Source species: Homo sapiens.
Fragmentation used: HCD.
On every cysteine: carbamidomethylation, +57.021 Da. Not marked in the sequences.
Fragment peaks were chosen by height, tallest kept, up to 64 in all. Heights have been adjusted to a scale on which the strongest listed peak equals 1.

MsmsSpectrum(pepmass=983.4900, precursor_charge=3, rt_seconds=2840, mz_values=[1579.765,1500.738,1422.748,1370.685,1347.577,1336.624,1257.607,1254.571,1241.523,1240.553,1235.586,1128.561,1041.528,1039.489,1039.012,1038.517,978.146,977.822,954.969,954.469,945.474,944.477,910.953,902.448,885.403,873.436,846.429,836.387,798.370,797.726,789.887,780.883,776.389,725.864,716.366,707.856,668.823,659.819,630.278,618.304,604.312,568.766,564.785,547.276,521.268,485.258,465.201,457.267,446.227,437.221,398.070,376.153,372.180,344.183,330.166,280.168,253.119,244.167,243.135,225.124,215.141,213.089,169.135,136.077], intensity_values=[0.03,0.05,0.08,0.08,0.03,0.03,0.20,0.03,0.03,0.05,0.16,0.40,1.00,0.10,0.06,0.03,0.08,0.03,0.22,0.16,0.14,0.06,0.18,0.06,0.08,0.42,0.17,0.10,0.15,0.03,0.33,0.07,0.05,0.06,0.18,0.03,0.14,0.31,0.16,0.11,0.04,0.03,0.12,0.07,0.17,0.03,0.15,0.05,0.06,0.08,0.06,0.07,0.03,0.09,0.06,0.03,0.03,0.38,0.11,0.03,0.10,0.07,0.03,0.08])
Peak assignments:
- y2, 244.17
- y4, 446.23
- y5, 547.28
- y8, 776.39
- y9, 873.44
- y9++, 437.22
- y10, 944.48
- y11, 1041.53
- y11++, 521.27
- y12, 1128.56
- y12++, 564.79
- y13, 1257.61
- y14, 1370.69
- b10++, 568.77
- b11, 1235.59
- b12++, 668.82
- b14++, 789.89
- b15++, 846.43
- b16++, 910.95
- b17++, 954.47
- b19++, 1038.52
- b12-H2O++, 659.82
- b13-H2O++, 716.37
- b14-H2O++, 780.88
- int(DP), 213.09
- int(TI), 215.14
- int(IE-H2O), 225.12
- int(IE), 243.14
- int(LES), 330.17
- int(TIE), 344.18
- int(ELE), 372.18
- int(TIEL), 457.27
- b17++ iso1, 954.97
- b19++ iso1, 1039.01
Proposed sequence: M[+15.9949]QVHIQNDGPVTIELESPAPGTATSDPK
Reliability: confident
Next best: none in contention
PTMs: oxidation on M1; Elemental formula: C125H202N34O46S; Theoretical neutral mass: 2947.4233 Da; Matched intensity: 74%; Cleavages seen: 13 of 27; From protein: D-aminoacyl-tRNA deacylase 1 (DTD1, Q8TEA8); Species: Homo sapiens; Observed mass: 2947.448 Da; Order taken from the database: M1-P10, I13-E14, G21-A23, S25-D26, P27-K28